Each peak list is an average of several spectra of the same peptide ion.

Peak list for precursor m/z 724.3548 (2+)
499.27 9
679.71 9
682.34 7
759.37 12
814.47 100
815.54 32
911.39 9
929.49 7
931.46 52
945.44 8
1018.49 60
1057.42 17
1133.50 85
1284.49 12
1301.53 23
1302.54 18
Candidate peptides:
1. SNLDSSNLNEINK (0.90)
Elemental formula: C58H98N18O25 | Calculated mass: 1446.6951 Da | Explained intensity: 62%
Fragment annotation: y8+ = 931.46, y9+ = 1018.49, y10+ = 1133.50, b9+ = 945.44, b12+ = 1301.53, b5-H2O+ = 499.27, b10-NH3+ = 1057.42, b12-NH3+ = 1284.49, b12+ isotope = 1302.54

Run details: Biological source: Plasmodium falciparum. These are CID spectra. Low-resolution MS/MS; allow 0.5 m/z on fragment masses.